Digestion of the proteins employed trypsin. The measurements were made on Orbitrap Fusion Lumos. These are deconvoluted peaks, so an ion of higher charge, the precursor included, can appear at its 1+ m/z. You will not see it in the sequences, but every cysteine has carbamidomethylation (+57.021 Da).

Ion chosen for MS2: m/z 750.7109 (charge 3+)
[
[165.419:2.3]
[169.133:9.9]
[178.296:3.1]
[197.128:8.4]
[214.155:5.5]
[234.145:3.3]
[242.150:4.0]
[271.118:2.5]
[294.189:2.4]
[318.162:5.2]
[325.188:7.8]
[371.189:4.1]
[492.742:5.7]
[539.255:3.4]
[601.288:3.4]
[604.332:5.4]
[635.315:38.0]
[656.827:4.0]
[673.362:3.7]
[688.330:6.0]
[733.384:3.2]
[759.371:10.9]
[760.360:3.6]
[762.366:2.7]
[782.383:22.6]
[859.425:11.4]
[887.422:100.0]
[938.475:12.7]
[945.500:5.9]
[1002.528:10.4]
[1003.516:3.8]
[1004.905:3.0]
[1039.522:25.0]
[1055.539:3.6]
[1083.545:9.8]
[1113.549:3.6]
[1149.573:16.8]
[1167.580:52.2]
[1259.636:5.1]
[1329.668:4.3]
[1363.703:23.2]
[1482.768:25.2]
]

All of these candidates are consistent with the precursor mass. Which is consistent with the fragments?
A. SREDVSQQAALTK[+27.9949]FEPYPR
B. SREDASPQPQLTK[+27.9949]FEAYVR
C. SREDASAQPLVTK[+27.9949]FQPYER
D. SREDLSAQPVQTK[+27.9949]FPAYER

SREDLSAQPVQTK[+27.9949]FPAYER, option D. b and y ions matched: 0 for A, 0 for B, 0 for C and 13 for D.

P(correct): 0.90
Identified fragments: int(PV-CO) (169.133), int(PV) (197.128), y5 2+ (318.162), int(QPV) (325.188), b9 2+ (492.742), y5 (635.315), b12 2+ (656.827), b6 (688.330), b7 (759.371), y6 (782.383), a8 (859.425), b8 (887.422), y7 (938.475), y8 (1039.522), b10 (1083.545), y9-H2O (1149.573), y9 (1167.580), y11 (1363.703)